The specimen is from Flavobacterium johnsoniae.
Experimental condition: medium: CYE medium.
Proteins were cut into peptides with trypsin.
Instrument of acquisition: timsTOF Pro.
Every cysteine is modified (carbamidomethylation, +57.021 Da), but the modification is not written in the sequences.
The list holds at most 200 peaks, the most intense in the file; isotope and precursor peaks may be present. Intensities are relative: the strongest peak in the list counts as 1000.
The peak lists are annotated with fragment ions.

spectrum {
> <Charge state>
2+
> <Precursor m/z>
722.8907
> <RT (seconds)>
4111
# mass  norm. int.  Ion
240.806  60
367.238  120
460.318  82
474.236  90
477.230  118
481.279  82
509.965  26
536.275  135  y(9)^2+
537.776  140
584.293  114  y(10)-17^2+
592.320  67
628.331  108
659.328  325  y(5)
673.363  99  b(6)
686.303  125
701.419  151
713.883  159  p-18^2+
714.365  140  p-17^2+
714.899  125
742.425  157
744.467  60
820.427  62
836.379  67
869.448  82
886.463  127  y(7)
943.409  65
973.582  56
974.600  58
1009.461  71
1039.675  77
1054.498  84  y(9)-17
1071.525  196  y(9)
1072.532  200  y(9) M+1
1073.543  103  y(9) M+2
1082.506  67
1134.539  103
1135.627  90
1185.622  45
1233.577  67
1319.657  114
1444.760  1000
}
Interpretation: LFLGQNIFEAHR - highly likely, 90%
Molecular formula: C67H101N19O17
Theoretical neutral mass: 1443.7623 Da
Precursor mass error: +3.2 ppm
Explained intensity: 32%
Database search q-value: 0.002
Species: Flavobacterium johnsoniae